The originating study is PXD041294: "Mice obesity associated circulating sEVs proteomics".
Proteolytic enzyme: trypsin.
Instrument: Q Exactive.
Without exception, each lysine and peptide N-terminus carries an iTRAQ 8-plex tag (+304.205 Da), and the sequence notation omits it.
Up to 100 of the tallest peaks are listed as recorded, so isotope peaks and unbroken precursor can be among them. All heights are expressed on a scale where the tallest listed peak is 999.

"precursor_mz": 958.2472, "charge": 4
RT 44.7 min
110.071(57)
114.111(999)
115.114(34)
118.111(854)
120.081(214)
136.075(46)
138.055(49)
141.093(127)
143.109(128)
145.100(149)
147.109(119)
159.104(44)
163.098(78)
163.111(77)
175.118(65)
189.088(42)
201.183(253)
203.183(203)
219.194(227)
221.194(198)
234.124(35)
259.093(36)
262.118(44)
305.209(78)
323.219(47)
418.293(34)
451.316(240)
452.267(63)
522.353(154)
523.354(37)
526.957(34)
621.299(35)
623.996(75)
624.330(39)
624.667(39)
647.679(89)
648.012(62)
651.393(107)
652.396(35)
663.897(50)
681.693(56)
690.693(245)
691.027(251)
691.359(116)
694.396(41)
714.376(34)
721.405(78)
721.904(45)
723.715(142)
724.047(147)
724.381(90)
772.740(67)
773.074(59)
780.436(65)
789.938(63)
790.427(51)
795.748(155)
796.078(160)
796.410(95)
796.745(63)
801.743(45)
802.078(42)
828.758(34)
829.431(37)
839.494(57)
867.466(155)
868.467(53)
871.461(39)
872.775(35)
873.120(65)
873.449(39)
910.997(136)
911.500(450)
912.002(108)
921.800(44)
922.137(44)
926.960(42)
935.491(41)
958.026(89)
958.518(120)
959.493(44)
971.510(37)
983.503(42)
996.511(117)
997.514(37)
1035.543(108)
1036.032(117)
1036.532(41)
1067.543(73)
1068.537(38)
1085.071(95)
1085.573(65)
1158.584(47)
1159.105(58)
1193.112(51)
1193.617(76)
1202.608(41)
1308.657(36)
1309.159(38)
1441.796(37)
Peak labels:
451.316: y1 +K
522.353: y2 +A
651.393: y3 +E
780.436: y4 +E
867.466: y5 +S
996.511: y6 +E
1067.543: y7 +A
714.376: y10++ +VNF
694.396: b3 +FLE
663.897: b6++ +EAK
1441.796: b7 +N(deam)
721.405: b7++
789.938: b8++ +H
526.957: b8+++
871.461: b9++ +Y
935.491: b10++ +Q
623.996: b10+++
647.679: b11+++ +A
1035.543: b12++ +E
690.693: b12+++
1085.071: b13++ +V
723.715: b13+++
1158.584: b14++ +F
772.740: b14+++
801.743: b15+++ +S
1308.657: b17++ +VN
872.775: b17+++
921.800: b18+++ +F
1036.032: y16-H2O++
1193.112: b15-H2O++
234.124: int(NF-CO)
259.093: int(EE)
262.118: int(NF)
110.071: immonium H
136.075: immonium Y
305.209: intact tag
114.111: tag reporter
115.114: tag reporter
118.111: tag reporter
523.354: y2 isotope
624.330: b10+++ isotope
624.667: b10+++ 2nd isotope
648.012: b11+++ isotope
652.396: y3 isotope
691.027: b12+++ isotope
691.359: b12+++ 2nd isotope
721.904: b7++ isotope
724.047: b13+++ isotope
724.381: b13+++ 2nd isotope
773.074: b14+++ isotope
802.078: b15+++ isotope
868.467: y5 isotope
922.137: b18+++ isotope
997.514: y6 isotope
1036.532: y16-H2O++ isotope
1085.573: b13++ isotope
1193.617: b15-H2O++ isotope
1309.159: b17++ isotope
Candidate: FLEEAKN(deam)HYQAEVFSVNFAESEEAK
P(correct): 98%
Elemental formula: C152[13C]21H261N40[15N]3O54
Calculated mass: 3828.9615 Da
Precursor mass error: -0.5 ppm
Intensity explained: 59%
Bond coverage: 19 of 24
Residues whose order the peaks leave open: F1-E3, E4-K6, V16-N17